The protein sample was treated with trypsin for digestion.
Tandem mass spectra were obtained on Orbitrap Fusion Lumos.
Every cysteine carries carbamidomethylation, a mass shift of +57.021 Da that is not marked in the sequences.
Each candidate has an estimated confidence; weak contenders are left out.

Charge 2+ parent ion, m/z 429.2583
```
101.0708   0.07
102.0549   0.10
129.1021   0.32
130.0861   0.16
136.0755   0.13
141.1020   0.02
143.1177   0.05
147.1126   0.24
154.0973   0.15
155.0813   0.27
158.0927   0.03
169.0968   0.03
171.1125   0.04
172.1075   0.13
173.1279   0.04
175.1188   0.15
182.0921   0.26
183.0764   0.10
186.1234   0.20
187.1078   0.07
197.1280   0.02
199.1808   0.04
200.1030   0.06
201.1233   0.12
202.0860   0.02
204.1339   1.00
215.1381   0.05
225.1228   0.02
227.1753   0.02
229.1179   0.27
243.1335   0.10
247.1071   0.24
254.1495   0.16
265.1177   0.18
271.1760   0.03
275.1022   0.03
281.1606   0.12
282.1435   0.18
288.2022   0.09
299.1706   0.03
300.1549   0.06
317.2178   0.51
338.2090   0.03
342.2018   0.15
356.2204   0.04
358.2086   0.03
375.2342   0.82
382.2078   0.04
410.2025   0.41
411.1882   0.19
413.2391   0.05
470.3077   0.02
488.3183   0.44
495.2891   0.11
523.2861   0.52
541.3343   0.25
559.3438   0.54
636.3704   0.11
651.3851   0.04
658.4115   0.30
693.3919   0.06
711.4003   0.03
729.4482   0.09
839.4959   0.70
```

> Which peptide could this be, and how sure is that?
QAVELLGK
Match probability: 0.99

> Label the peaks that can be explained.
a1: 101.0708
Imm-E: 102.0549
y1-H2O: 129.1021
y1-NH3: 130.0861
AV-CO internal: 143.1177
y1: 147.1126
AV internal: 171.1125
a2: 172.1075
b2-H2O: 182.0921
b2-NH3: 183.0764
y2-H2O: 186.1234
y2-NH3: 187.1078
LL-CO internal: 199.1808
b2: 200.1030
VE-CO internal: 201.1233
y2: 204.1339
EL-CO internal: 215.1381
EL-H2O internal: 225.1228
LL internal: 227.1753
VE internal: 229.1179
EL internal: 243.1335
a3: 271.1760
b3-H2O: 281.1606
b3-NH3: 282.1435
b3: 299.1706
AVE internal: 300.1549
y3: 317.2178
VEL internal: 342.2018
y7-H2O 2+: 356.2204
b4-H2O: 410.2025
b4-NH3: 411.1882
AVEL internal: 413.2391
b5-H2O: 523.2861
y5-H2O: 541.3343
y5: 559.3438
b6-H2O: 636.3704
y6: 658.4115
b7-H2O: 693.3919
b7: 711.4003
y7: 729.4482

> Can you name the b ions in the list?
b2, b3 and b7.

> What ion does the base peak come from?
m/z 204.1339 is assigned as y2, that is, the last 2 residues (GK), charge 1+.

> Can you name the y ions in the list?
y1, y2, y3, y5, y6 and y7.